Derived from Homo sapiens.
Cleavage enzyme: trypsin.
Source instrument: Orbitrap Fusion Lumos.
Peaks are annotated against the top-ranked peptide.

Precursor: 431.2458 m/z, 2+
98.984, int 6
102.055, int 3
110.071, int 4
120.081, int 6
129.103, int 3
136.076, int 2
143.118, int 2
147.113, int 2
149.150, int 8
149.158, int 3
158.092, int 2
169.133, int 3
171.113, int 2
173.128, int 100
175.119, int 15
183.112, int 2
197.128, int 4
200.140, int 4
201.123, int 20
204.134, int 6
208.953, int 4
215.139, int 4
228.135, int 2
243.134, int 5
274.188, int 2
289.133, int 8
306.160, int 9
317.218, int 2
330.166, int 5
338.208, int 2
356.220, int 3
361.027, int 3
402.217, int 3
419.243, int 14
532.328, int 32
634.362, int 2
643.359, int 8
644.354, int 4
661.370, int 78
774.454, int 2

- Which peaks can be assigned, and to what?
  175.119 y1, 306.160 y2, 419.243 y3, 532.328 y4, 661.370 y5, 774.454 y6, 201.123 b2, 330.166 b3, 158.092 y1-NH3, 289.133 y2-NH3, 402.217 y3-NH3, 643.359 y5-H2O, 183.112 b2-H2O, 173.128 a2, 215.139 int(LE-CO), 243.134 int(LE), 338.208 int(LEL-H2O), 356.220 int(LEL), 102.055 imm. E

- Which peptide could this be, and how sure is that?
  SLELLMR (confidence 99%)

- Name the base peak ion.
  The peak at m/z 173.128 comes from a2, that is, the first 2 residues (SL), charge 1+, minus CO.

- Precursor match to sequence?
  The theoretical value, m/z 431.2468, yields a relative error of -2.2 ppm.

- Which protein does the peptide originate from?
  Unconventional myosin-VIIa (MYO7A, Q13402), residues 617 to 623.